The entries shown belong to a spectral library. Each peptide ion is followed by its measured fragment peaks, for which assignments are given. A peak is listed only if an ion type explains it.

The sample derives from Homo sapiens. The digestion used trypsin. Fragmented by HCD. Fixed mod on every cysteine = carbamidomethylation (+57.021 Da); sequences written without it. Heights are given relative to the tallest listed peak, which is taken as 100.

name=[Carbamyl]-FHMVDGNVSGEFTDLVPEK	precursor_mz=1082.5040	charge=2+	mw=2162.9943
|| m/z || height || annotation ||
|| 147.113 || 10 || y1 ||
|| 199.108 || 7 || int(PE-CO) ||
|| 227.102 || 14 || int(PE) ||
|| 276.158 || 6 || y2 ||
|| 328.140 || 42 || b2 ||
|| 373.208 || 100 || y3 ||
|| 459.175 || 23 || b3 ||
|| 472.278 || 9 || y4 ||
|| 535.234 || 7 || b10-H2O 2+ ||
|| 558.245 || 20 || b4 ||
|| 673.273 || 13 || b5 ||
|| 844.340 || 12 || b7 ||
|| 943.404 || 14 || b8 ||
|| 987.471 || 12 || y18 2+ ||
|| 1030.434 || 6 || b9 ||
|| 1073.994 || 6 || p-NH3 2+ ||
|| 1216.511 || 10 || b11 ||
|| 1221.594 || 13 || y11 ||
|| 1320.667 || 6 || y12 ||
|| 1417.681 || 7 || y13-NH3 ||
|| 1434.713 || 6 || y13 ||
|| 1491.730 || 11 || y14 ||
|| 1579.641 || 11 || b14 ||
|| 1606.755 || 13 || y15 ||
|| 1692.742 || 7 || b15 ||
|| 1705.828 || 15 || y16 ||
|| 1791.802 || 15 || b16 ||
|| 1836.862 || 7 || y17 ||
$$$$
Assignment confidence: 0.99